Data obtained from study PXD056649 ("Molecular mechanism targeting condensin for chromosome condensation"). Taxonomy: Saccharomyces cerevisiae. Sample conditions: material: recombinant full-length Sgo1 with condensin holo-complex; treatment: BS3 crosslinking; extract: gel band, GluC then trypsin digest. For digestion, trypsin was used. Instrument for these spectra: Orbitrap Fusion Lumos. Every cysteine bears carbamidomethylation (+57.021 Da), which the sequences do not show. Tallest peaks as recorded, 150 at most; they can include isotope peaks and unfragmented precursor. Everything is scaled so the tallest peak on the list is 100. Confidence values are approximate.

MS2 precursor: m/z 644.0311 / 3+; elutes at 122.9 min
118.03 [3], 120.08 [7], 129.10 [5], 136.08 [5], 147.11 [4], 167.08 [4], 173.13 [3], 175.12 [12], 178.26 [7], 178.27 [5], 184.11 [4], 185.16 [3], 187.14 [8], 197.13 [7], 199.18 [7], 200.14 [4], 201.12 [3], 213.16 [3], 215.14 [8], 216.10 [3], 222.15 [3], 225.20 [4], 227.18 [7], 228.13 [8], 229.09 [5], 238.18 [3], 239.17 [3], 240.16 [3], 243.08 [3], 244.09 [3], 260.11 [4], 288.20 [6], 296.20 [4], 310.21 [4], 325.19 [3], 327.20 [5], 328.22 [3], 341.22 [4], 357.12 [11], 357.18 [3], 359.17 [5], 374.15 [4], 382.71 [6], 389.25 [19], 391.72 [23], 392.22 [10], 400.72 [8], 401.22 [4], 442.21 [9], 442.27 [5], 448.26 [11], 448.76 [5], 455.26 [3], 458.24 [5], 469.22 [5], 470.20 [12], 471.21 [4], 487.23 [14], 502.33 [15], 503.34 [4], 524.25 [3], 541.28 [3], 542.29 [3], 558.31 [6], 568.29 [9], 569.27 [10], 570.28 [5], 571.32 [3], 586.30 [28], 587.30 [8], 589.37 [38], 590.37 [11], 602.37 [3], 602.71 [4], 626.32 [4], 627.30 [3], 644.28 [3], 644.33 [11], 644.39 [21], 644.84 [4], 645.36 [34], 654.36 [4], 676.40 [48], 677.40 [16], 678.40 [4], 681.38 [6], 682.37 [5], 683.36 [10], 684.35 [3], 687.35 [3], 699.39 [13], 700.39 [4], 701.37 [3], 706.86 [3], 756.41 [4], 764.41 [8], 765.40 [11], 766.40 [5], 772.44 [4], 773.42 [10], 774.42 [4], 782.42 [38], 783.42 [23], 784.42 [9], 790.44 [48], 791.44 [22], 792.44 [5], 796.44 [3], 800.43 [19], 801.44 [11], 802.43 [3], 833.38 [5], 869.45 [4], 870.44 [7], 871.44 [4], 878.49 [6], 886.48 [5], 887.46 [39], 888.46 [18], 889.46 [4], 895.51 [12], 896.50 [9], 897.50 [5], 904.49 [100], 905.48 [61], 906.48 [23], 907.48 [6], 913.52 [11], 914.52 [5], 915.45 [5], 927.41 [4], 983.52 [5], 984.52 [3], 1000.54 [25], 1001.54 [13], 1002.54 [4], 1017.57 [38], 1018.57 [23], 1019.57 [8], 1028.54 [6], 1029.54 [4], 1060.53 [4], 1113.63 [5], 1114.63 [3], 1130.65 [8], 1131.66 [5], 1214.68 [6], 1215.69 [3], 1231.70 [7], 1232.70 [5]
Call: QMNLVITLLNNSSITLR
Est. probability: 99%
Modified residues: none
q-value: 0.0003
Taxon: Saccharomyces cerevisiae
Residues the ladder does not order: Q1-M2
Peaks accounted for: 173.13 is internal SI-CO | 175.12 is y1 | 185.16 is internal LV-CO | 187.14 is internal IT-CO | 197.13 is internal IT-H2O | 199.18 is internal LL-CO | 200.14 is internal NL-CO | 201.12 is internal SI | 213.16 is internal LV | 215.14 is internal IT | 227.18 is internal LL | 228.13 is internal NL | 229.09 is internal NN | 243.08 is b2-NH3 | 260.11 is b2 | 288.20 is y2 | 310.21 is internal ITL-H2O | 327.20 is internal NLV | 328.22 is internal ITL | 341.22 is internal LLN | 357.12 is b3-NH3 | 359.17 is internal MNL | 374.15 is b3 | 389.25 is y3 | 442.27 is internal TLLN | 455.26 is internal LLNN | 458.24 is internal MNLV | 469.22 is b4-H2O | 470.20 is b4-NH3 | 471.21 is b4-NH3+i | 487.23 is b4 | 502.33 is y4 | 503.34 is y4+i | 558.31 is a5 | 568.29 is b5-H2O | 569.27 is b5-NH3 | 570.28 is b5-NH3+i | 586.30 is b5 | 587.30 is b5+i | 589.37 is y5 | 590.37 is y5+i | 676.40 is y6 | 677.40 is y6+i | 678.40 is y6+2i | 681.38 is b6-H2O | 682.37 is b6-NH3 | 699.39 is b6 | 700.39 is b6+i | 772.44 is a7 | 773.42 is y7-NH3 | 774.42 is y7-NH3+i | 782.42 is b7-H2O | 783.42 is b7-H2O+i | 790.44 is y7 | 791.44 is y7+i | 792.44 is y7+2i | 800.43 is b7 | 801.44 is b7+i | 802.43 is b7+2i | 886.48 is y8-H2O | 887.46 is y8-NH3 | 888.46 is y8-NH3+i | 889.46 is y8-NH3+2i | 895.51 is b8-H2O | 896.50 is b8-NH3 | 897.50 is b8-NH3+i | 904.49 is y8 | 905.48 is y8+i | 906.48 is y8+2i | 907.48 is y8+3i | 913.52 is b8 | 1000.54 is y9-NH3 | 1001.54 is y9-NH3+i | 1002.54 is y9-NH3+2i | 1017.57 is y9 | 1018.57 is y9+i | 1019.57 is y9+2i | 1113.63 is y10-NH3 | 1114.63 is y10-NH3+i | 1130.65 is y10 | 1131.66 is y10+i | 1214.68 is y11-NH3 | 1215.69 is y11-NH3+i | 1231.70 is y11